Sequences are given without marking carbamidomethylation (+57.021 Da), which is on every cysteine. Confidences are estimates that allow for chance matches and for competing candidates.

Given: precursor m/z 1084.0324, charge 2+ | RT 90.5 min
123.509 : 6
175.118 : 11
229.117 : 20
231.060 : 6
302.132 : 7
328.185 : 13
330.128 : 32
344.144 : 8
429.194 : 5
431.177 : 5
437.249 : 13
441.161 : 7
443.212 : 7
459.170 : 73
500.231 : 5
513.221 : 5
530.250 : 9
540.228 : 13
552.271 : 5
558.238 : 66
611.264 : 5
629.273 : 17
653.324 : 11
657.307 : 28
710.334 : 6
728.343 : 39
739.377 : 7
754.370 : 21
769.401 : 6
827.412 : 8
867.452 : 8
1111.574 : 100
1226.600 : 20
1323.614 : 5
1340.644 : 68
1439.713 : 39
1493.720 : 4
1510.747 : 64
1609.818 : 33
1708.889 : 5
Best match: DDVEVVAVNDPFLTTDYVR
How sure: 0.99
Not ruled out: none
Elemental formula: C96H147N23O34 | Precursor error: +1.0 ppm | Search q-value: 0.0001 | Precursor neutral mass: 2166.050 Da
Annotated peaks:
m/z 175.118: y1 +R
m/z 437.249: y3 +YV
m/z 552.271: y4 +D
m/z 653.324: y5 +T
m/z 754.370: y6 +T
m/z 867.452: y7 +L
m/z 1111.574: y9 +PF
m/z 1226.600: y10 +D
m/z 1340.644: y11 +N
m/z 1439.713: y12 +V
m/z 1510.747: y13 +A
m/z 1609.818: y14 +V
m/z 1708.889: y15 +V
m/z 231.060: b2 +DD
m/z 330.128: b3 +V
m/z 459.170: b4 +E
m/z 558.238: b5 +V
m/z 657.307: b6 +V
m/z 728.343: b7 +A
m/z 827.412: b8 +V
m/z 1323.614: y11-NH3
m/z 1493.720: y13-NH3
m/z 441.161: b4-H2O
m/z 540.228: b5-H2O
m/z 710.334: b7-H2O
m/z 302.132: a3
m/z 431.177: a4
m/z 229.117: int. VE
m/z 328.185: int. VEV
m/z 344.144: int. DVE
m/z 443.212: int. DVEV

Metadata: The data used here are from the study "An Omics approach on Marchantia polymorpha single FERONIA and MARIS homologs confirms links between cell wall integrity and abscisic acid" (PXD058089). Origin (species): Marchantia polymorpha. Sample conditions: run type: fraction series; material: thallus with rhizoids; pooled conditions: Tak-1, Tak-2, Mpfer-1, Mpmri-1; extract: strong cation exchange fractionation; fraction: SCX fraction 5. Cleaved with trypsin. The instrument in this experiment was Q Exactive Plus; ions were fragmented by HCD.